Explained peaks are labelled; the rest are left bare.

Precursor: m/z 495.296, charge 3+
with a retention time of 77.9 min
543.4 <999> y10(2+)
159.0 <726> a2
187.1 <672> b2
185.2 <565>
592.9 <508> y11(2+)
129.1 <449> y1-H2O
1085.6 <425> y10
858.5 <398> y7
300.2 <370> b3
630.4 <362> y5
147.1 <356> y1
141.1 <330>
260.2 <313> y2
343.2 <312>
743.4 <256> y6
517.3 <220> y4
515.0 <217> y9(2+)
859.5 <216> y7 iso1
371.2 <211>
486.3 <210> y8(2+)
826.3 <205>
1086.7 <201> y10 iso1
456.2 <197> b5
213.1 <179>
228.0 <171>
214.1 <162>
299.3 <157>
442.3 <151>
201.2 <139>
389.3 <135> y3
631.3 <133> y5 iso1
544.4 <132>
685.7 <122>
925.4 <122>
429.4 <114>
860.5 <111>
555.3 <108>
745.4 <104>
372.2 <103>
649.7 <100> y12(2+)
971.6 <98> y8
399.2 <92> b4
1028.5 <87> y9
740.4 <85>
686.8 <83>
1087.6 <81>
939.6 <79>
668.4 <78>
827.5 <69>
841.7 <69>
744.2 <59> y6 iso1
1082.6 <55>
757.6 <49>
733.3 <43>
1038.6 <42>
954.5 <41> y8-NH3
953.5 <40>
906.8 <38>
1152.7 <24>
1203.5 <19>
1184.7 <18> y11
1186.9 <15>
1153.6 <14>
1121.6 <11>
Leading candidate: GELVGGLDILKELK, probability 0.99
Mods: none | Theoretical neutral mass: 1482.8657 Da | Matched intensity: 64% | Observed mass: 1482.866 Da | Residues the ladder does not order: G1-E2

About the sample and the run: Species: Xenopus laevis. Sample details: material: egg extract; extract: biotinylated H3.3 N-terminal tail peptide pull-down, streptavidin beads. The protease used was trypsin. The fragmentation method was HCD, and the measurements were made on Orbitrap Fusion. Fragment tolerance: 0.5 m/z.